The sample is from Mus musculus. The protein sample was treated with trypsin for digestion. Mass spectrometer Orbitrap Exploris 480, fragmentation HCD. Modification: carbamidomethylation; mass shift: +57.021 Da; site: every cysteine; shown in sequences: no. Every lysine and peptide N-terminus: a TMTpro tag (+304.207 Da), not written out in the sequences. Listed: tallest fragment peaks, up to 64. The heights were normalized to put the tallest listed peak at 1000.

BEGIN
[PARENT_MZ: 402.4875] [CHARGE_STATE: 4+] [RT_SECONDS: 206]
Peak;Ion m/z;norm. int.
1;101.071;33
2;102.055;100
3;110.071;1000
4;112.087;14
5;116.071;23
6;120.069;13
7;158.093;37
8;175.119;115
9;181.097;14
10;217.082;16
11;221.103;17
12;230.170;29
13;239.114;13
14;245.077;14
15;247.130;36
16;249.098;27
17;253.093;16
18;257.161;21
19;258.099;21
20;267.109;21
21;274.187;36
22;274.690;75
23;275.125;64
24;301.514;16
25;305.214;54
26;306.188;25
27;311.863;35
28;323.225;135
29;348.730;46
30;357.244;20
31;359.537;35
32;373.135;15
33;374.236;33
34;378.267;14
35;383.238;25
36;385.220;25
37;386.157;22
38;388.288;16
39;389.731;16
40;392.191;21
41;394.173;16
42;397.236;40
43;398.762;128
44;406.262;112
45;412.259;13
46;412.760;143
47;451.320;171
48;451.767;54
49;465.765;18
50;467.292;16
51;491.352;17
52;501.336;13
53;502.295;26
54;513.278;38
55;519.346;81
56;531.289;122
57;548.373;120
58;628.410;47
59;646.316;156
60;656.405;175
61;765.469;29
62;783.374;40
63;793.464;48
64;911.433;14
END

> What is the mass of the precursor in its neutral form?
Subtract 1.00728 from the m/z and multiply the result by 4: 1605.921 Da.

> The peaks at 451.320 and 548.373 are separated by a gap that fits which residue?
Taking the difference yields 97.053, in agreement with proline (P), residue mass 97.053.

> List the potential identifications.
TIHHHEPK
Confidence in the match: near certain

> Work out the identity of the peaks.
immonium E 102.055; immonium H 110.071; int HE-CO 239.114; int HH-CO 247.130; int HE-H2O 249.098; int HE 267.109; y_2 2+ 274.690; int HH 275.125; cleaved tag 305.214; a_1 378.267; b_4 2+ 397.236; b_1 406.262; y_1 451.320; b_5 2+ 465.765; a_2 491.352; b_2-H2O 501.336; b_2 519.346; y_2 548.373; a_3 628.410; b_3 656.405; a_4 765.469; b_4 793.464

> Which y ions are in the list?
y1 and y2.

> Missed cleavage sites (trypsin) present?
Missed cleavages: none.

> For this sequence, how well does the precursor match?
The m/z should be 402.4882 in theory, so the error is -1.7 ppm.